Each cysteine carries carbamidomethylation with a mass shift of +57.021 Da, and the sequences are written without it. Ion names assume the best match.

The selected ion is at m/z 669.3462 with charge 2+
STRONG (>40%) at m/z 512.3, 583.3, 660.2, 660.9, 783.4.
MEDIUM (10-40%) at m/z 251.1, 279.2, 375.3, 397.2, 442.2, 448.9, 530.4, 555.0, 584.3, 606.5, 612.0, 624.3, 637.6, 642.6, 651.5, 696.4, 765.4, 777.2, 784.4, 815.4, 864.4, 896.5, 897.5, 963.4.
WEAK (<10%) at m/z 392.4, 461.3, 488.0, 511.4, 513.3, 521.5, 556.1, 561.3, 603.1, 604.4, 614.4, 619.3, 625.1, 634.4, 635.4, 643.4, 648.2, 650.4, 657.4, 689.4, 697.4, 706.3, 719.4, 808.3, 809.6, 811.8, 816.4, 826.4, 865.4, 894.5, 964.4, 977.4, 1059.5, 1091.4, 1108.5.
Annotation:
  375.3 y3 +TVR
  512.3 y4 +H
  583.3 y5 +A
  696.4 y6 +L
  783.4 y7 +S
  392.4 y7++
  896.5 y8 +L
  448.9 y8++
  1059.5 y9 +Y
  530.4 y9++
  612.0 y10++ +Y
  279.2 b2 +DY
  442.2 b3 +Y
  826.4 b7
  963.4 b8 +H
  624.3 b5-H2O
  808.3 b7-H2O
  251.1 a2
  614.4 a5
  660.2 precursor-H2O++
  513.3 y4 13C
  584.3 y5 13C
  625.1 b5-H2O 13C
  697.4 y6 13C
  784.4 y7 13C
  897.5 y8 13C
  964.4 b8 13C
Potential peptides:
1. DYYLSLAHTVR	confident, 99%
Mass error: +0.2 ppm; Bonds covered: 8 of 10; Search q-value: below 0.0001; Order taken from the database: T9-R11

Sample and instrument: Sample: Magallana gigas. Sample details: material: gill mitochondria; extract: phosphoprotein-enriched mitochondrial proteins. Protein digestion was performed with trypsin. Expect fragment mass errors of up to 0.5 m/z.